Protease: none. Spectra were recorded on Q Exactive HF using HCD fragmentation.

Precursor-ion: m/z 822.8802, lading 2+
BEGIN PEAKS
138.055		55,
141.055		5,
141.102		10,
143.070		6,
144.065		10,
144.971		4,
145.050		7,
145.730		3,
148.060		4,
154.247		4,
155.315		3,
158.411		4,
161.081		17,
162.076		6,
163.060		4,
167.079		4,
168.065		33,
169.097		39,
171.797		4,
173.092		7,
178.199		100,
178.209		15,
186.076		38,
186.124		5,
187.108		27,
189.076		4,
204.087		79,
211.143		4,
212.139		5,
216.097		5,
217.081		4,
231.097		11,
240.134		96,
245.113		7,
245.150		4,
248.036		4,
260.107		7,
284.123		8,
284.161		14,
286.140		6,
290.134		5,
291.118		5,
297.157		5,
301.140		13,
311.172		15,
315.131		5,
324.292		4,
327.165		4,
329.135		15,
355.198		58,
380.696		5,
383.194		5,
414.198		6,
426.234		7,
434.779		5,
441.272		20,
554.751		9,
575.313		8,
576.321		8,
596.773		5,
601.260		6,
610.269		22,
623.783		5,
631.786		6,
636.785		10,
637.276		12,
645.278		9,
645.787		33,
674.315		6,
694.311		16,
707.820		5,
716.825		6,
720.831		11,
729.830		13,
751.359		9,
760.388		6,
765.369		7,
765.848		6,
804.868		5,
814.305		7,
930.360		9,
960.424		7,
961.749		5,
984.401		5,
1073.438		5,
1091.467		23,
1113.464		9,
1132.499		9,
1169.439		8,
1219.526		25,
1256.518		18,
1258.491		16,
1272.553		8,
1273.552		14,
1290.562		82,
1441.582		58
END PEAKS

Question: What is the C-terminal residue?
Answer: P = proline.

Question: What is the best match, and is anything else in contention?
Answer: TGPASKDDSTMQAPAAP, very high

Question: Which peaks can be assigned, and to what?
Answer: y2-H2O at 169.097, y2 at 187.108, y3-H2O at 240.134, internal QAP at 297.157, internal APAA at 311.172, b4 at 327.165, y4 at 355.198, b5 at 414.198, y5 at 426.234, b12-H2O^2 at 601.260, b12^2 at 610.269, b13-H2O^2 at 636.785, b13-NH3^2 at 637.276, b13^2 at 645.787, b14^2 at 694.311, b15-H2O^2 at 720.831, b15^2 at 729.830, b10 at 960.424, b11 at 1091.467, b12 at 1219.526, b13-H2O at 1272.553, b13 at 1290.562

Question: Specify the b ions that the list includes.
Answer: b4, b5, b10, b11, b12, b13, b14 and b15.

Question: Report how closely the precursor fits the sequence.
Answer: m/z calculated: 822.8803. Resulting error: -0.2 ppm.

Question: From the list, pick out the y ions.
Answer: y2, y4 and y5.